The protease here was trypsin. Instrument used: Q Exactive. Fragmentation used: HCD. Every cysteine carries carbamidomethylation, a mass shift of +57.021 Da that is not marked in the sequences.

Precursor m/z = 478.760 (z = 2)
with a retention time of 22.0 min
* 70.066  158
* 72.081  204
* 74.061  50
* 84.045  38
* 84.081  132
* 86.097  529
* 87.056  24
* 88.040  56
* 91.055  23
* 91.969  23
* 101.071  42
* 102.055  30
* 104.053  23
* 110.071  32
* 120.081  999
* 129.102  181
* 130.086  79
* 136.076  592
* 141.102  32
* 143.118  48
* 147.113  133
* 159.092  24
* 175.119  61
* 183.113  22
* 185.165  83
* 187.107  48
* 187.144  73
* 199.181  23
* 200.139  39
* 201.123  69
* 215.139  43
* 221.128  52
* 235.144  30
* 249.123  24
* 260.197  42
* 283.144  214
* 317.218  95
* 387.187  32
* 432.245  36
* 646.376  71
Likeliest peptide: FYTIDGIK, secure, 99%
Elemental formula: C46H69N9O13; Intensity explained: 74%; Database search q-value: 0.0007; Precursor neutral mass: 955.505 Da; Order not fixed by the main ion series: F1-Y2, T3-I4
Marked peaks:
- 74.06: immonium T
- 84.08: immonium K-NH3
- 86.10: immonium L/I
- 88.04: immonium D
- 120.08: immonium F
- 129.10: y1-H2O
- 130.09: y1-NH3
- 136.08: immonium Y
- 147.11: y1
- 187.14: TI-CO internal
- 215.14: TI internal
- 260.20: y2
- 283.14: a2
- 317.22: y3
- 387.19: TIDG internal
- 432.25: y4
- 646.38: y6